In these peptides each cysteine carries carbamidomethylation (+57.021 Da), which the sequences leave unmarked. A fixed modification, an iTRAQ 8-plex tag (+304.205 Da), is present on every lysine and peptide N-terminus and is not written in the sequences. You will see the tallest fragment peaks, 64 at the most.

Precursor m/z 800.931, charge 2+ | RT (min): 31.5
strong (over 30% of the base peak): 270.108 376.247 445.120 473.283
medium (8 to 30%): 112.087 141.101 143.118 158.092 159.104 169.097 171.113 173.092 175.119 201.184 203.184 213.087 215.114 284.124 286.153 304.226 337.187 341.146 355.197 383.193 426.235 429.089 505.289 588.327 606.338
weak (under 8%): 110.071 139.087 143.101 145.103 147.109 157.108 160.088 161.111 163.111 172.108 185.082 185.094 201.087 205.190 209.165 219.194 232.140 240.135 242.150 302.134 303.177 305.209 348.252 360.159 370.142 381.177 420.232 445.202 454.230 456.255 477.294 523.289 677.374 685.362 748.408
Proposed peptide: AETAAPAPDGLAGR (confident, 99%)
Modified residues: only the fixed ones; Formula: C61[13C]7H113N20[15N]O23; Calculated monoisotopic mass: 1599.8523 Da; Explained intensity: 47%; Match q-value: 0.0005; Source protein: Protein C-mannosyl-transferase DPY19L1 (Dpy19l1, D4AD75); Stretches of unproven order: P6-A7, P8-D9, G10-L11
Labelled peaks: 175.119: y(1), 232.140: y(2), 303.177: y(3), 473.283: y(5), 685.362: y(7), 376.247: b(1), 505.289: b(2), 606.338: b(3), 677.374: b(4), 748.408: b(5), 157.108: y(1)-H2O, 158.092: y(1)-NH3, 215.114: y(2)-NH3, 286.153: y(3)-NH3, 456.255: y(5)-NH3, 454.230: y(10)-NH3++, 348.252: a(1), 477.294: a(2), 240.135: AAP internal, 242.150: GLA internal, 270.108: PDG internal, 284.124: APD internal, 302.134: ETA internal, 337.187: APAP internal, 341.146: APDG internal, 381.177: PAPD internal, 383.193: PDGL internal, 112.087: immonium R-NH3, 305.209: whole tag

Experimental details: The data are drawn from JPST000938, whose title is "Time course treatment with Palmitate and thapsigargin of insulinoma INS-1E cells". Sampled organism(s): Rattus rattus. Sample conditions: material: INS-1E insulinoma cells; strain: INS-1E. Cleaved with trypsin. Fragmentation: HCD; instrument: LTQ Orbitrap Velos.